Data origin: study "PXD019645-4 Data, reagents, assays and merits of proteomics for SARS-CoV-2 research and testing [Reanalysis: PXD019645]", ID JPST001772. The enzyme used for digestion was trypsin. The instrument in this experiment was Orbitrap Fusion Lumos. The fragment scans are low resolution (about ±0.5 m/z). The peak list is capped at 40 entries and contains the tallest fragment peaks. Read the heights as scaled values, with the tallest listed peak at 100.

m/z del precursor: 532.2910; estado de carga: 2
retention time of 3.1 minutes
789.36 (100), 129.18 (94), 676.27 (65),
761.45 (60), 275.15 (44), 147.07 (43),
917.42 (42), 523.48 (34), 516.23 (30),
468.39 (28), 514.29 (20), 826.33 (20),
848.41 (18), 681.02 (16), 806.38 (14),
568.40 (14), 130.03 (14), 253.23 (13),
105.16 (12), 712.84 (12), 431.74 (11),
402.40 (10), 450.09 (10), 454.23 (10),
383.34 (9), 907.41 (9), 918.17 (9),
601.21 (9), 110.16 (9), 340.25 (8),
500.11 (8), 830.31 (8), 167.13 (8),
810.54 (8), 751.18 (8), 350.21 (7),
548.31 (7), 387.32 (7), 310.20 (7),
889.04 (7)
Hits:
#1 RVMEC[Carbamidomethyl]LKK 0.85
Mass error: -0.3 ppm
Cleavages seen: 6 of 7
Measured neutral mass: 1062.567 Da
Residues the ladder does not order: V2-M3
Ion assignments:
b_6	789.36
a_1	129.18
b_5	676.27
y_2	275.15
y_1	147.07
b_7	917.42
p-H2O^2	523.48
b_4	516.23
y_7^2	454.23
y_7	907.41
y_4	548.31
b_3	387.32